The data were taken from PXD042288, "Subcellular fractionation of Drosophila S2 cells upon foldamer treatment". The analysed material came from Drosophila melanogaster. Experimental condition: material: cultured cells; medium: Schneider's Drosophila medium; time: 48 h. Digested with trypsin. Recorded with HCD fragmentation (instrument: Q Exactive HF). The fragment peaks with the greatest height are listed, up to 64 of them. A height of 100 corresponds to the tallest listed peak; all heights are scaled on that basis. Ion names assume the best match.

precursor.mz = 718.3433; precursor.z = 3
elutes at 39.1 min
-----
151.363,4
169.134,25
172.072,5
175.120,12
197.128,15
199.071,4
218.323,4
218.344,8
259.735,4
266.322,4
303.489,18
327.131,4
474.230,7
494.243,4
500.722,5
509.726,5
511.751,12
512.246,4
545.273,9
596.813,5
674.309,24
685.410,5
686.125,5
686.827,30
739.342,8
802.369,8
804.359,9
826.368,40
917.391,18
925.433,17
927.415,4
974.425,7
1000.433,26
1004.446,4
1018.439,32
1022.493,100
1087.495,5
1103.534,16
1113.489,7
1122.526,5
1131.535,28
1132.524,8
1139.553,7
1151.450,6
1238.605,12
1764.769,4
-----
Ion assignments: y1 (175.120), y4 (494.243), y7 (739.342), y8 (826.368), y9 (925.433), y10 (1022.493), y10^2 (511.751), b4 (474.230), b5 (545.273), b6 (674.309), b7 (802.369), b8 (917.391), b9 (1018.439), b9^2 (509.726), b10 (1131.535), b9-18 (1000.433), b9-18^2 (500.722), a10 (1103.534), internal-PV-28 (169.134), internal-PV (197.128)
Suggested sequence: RTTDAEQDTIPVSGSTGFDR (0.99)
Mods: none; Molecular formula: C88H141N27O36; Error: +2.2 ppm; Intensity explained: 69%; Organism: Drosophila melanogaster; Order taken from the database: R1-D4, G14-T16, G17-D19